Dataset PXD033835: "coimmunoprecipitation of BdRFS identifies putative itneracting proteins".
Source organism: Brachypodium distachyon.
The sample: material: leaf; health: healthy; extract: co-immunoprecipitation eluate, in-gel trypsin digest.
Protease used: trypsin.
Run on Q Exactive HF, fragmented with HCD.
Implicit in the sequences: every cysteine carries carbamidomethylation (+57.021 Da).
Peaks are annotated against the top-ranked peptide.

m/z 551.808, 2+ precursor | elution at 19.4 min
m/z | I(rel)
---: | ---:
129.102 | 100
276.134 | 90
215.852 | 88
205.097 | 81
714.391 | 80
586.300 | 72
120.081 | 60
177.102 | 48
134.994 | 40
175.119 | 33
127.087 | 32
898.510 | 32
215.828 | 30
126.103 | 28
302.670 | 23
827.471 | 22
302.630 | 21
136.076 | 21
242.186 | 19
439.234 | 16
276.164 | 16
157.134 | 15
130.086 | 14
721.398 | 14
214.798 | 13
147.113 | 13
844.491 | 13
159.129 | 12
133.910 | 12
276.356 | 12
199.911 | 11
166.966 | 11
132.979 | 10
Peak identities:
  175.12 y1
  276.16 y2
  439.23 y3
  586.30 y4
  714.39 y5
  827.47 y6
  898.51 y7
  205.10 b2
  276.13 b3
  177.10 a2
  242.19 internal IK
  120.08 imm. F
  136.08 imm. Y
Peptide: GFAIKFYTR
Reliability: confident
Modifications: none
Elemental formula: C54H79N13O12
Explained intensity: 54%
Backbone bonds with an ion: 7 of 8
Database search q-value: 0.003
Protein match: Catalase (LOC100826491, I1HA44)
Position in protein: 121-129
Protein's organism: Brachypodium distachyon
Precursor neutral mass: 1101.601 Da